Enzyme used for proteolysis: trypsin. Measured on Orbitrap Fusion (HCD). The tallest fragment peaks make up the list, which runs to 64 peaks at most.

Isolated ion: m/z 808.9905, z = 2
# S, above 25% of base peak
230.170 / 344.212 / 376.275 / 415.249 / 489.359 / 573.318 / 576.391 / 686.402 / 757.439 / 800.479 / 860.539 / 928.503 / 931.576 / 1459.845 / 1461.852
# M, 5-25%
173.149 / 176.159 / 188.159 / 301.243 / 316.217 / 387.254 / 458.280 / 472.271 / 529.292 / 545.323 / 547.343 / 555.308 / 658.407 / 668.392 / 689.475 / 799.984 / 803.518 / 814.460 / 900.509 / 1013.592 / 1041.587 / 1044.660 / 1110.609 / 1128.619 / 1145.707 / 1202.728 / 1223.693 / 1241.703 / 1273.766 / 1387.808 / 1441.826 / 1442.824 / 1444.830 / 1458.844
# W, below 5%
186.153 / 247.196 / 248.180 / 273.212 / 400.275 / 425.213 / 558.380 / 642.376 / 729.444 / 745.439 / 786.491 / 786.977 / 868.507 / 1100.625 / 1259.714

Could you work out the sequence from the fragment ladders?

The precursor appears at m/z 808.9905 with charge 2+; its neutral mass is 1615.966 Da.

y ions, from the C-terminus, starting at water plus a proton (19.018):
y1 376.275: +357.257 = K(+229.16)
y2 489.359: +113.084 = L/I
y3 576.391: +87.032 = S
y4 689.475: +113.084 = L/I
y5 803.518: +114.043 = N
y6 860.539: +57.021 = G
y7 931.576: +71.037 = A
y8 1044.660: +113.084 = L/I
y9 1145.707: +101.047 = T
y10 1202.728: +57.021 = G
y11 1273.766: +71.038 = A
From the final y ion to the whole peptide (MH+): 343.21 = N with the terminal +229.16

b ions in order from the N-terminus, measured from a proton (1.007):
b1 344.212: +343.205 = N with the terminal +229.16
b2 415.249: +71.037 = A
b3 472.271: +57.022 = G
b4 573.318: +101.047 = T
b5 686.402: +113.084 = L/I
b6 757.439: +71.037 = A
b7 814.460: +57.021 = G
b8 928.503: +114.043 = N
b9 1041.587: +113.084 = L/I
b10 1128.619: +87.032 = S
b11 1241.703: +113.084 = L/I
End of the b ladder to MH+ - H2O: 357.26 = K(+229.16)

So the match is [TMT6plex]-NAGTLAGNLSIK[TMT6plex], and its mass works out to 1615.966 Da. The ladders do not distinguish L from I.

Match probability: 99%
Interpreted peaks: 230.170 [whole tag] | 376.275 [y1] | 573.318 [b4] | 344.212 [b1] | 686.402 [b5] | 800.479 [p-17(2+)] | 576.391 [y3] | 860.539 [y6] | 928.503 [b8] | 757.439 [b6] | 931.576 [y7] | 415.249 [b2] | 489.359 [y2] | 1128.619 [b10] | 472.271 [b3] | 1041.587 [b9] | 387.254 [a2] | 689.475 [y4] | 1202.728 [y10] | 814.460 [b7] | 545.323 [a4] | 1044.660 [y8] | 658.407 [a5] | 799.984 [p-18(2+)] | 1273.766 [y11] | 316.217 [a1] | 803.518 [y5] | 1110.609 [b10-18] | 1241.703 [b11] | 900.509 [a8] | 668.392 [b5-18] | 1013.592 [a9] | 1145.707 [y9] | 1223.693 [b11-18] | 555.308 [b4-18] | 729.444 [a6] | 1100.625 [a10] | 786.491 [y5-17] | 558.380 [y3-18]